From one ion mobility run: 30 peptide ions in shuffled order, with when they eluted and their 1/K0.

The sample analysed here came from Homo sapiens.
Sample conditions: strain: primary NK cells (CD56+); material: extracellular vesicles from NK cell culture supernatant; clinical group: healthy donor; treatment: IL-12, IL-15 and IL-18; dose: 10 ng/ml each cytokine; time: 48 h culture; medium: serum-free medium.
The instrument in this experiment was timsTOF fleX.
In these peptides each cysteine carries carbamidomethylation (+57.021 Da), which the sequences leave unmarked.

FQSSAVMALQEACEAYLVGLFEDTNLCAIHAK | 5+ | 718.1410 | 60.4 min | 0.962
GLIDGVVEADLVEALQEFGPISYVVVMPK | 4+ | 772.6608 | 65.6 min | 1.024
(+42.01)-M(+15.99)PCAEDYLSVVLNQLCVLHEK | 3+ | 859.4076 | 60.8 min | 1.079
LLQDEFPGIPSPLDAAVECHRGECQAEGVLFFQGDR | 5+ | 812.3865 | 50.8 min | 1.040
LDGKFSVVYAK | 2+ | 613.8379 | 19.0 min | 0.950
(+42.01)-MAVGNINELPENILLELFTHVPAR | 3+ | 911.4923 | 63.8 min | 1.135
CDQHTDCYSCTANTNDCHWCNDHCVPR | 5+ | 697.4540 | 12.7 min | 0.954
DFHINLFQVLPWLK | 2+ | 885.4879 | 60.6 min | 1.125
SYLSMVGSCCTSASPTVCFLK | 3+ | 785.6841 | 39.9 min | 0.985
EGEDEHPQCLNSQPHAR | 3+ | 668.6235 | 8.1 min | 0.896
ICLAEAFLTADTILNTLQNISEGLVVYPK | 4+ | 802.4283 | 65.8 min | 1.074
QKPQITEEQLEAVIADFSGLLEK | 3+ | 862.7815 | 62.0 min | 1.102
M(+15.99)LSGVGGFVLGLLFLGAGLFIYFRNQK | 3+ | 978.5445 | 65.8 min | 1.247
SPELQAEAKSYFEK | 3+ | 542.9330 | 17.6 min | 0.857
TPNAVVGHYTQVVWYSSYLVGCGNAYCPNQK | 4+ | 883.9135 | 43.1 min | 1.075
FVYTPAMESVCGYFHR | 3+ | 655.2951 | 35.2 min | 0.950
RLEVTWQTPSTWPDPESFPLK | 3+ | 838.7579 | 45.2 min | 0.971
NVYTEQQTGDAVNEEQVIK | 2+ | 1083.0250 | 21.7 min | 1.202
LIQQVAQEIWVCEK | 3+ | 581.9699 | 36.2 min | 0.856
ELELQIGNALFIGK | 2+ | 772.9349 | 47.7 min | 1.068
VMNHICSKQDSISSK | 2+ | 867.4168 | 8.1 min | 1.085
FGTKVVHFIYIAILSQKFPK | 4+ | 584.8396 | 45.6 min | 0.889
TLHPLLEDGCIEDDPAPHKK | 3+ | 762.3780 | 17.4 min | 0.993
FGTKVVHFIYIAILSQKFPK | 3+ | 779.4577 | 45.6 min | 1.058
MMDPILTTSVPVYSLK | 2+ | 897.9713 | 45.3 min | 1.141
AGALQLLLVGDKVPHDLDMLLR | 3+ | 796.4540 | 53.6 min | 1.083
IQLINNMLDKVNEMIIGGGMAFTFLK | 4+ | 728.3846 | 64.3 min | 0.995
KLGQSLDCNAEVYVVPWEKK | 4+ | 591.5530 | 28.1 min | 0.859
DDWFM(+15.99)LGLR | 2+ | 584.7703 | 43.5 min | 0.889
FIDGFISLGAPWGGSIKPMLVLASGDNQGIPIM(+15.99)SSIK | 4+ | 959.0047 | 59.1 min | 1.183